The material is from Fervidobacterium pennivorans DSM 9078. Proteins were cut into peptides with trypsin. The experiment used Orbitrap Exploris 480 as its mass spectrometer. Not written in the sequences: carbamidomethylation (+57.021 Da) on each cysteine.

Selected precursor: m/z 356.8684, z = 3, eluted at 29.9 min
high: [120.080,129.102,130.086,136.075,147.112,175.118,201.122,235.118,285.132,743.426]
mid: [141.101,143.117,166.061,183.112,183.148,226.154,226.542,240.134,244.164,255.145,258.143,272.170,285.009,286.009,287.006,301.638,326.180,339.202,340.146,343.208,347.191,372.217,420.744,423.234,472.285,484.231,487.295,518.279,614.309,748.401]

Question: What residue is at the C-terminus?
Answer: K, lysine.

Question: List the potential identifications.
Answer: DLPPKLEEK
How sure: 99%
Next best: none in contention

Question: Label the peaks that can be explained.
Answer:
129.102,y1-H2O
130.086,y1-NH3
147.112,y1
201.122,a2
258.143,y2-H2O
372.217,y6 2+
420.744,y7 2+
518.279,y4
743.426,y6

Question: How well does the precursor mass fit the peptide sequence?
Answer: The calculated m/z comes out at 356.8694, for an error of -2.7 ppm.